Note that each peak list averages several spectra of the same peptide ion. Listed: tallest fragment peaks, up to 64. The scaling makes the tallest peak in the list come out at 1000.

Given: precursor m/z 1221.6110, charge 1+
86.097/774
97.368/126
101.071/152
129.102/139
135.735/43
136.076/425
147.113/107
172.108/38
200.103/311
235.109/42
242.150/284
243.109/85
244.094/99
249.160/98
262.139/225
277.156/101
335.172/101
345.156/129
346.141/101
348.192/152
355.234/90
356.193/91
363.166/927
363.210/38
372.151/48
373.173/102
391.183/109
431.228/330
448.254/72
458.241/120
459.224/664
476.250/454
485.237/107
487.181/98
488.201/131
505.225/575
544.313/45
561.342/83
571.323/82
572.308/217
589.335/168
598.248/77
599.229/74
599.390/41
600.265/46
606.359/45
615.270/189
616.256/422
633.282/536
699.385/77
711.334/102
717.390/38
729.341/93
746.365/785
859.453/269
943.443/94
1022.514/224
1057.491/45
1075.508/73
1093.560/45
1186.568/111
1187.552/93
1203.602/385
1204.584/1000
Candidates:
1. QAYILQNEDK: 0.99
Mods: none; Bond coverage: 9 of 9; Order not shown by the fragments: none
Peak labels: {"y1": 147.11, "y2": 262.14, "y3": 391.18, "y4": 505.23, "y5": 633.28, "y6": 746.37, "y7": 859.45, "y8": 1022.51, "y9": 1093.56, "b2": 200.10, "b3": 363.17, "b4": 476.25, "b5": 589.34, "b6": 717.39, "b9": 1075.51, "y1-H2O": 129.10, "y3-H2O": 373.17, "y5-H2O": 615.27, "y5-NH3": 616.26, "y6-NH3": 729.34, "b5-H2O": 571.32, "b5-NH3": 572.31, "b6-H2O": 699.39, "b8-NH3": 943.44, "b9-H2O": 1057.49, "a1": 101.07, "a2": 172.11, "a3": 335.17, "a4": 448.25, "a5": 561.34, "p-H2O": 1203.60, "p-NH3": 1204.58, "internal AY": 235.11, "internal LQ": 242.15, "internal QN": 243.11, "internal NE": 244.09, "internal YI-CO": 249.16, "internal YI": 277.16, "internal AYI": 348.19, "internal ILQ": 355.23, "internal LQN": 356.19, "internal QNE": 372.15, "internal LQNE": 485.24, "internal QNED": 487.18, "imm. L/I": 86.10, "imm. Y": 136.08}

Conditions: In terms of species, the sample is from Escherichia coli. The method of fragmentation was HCD.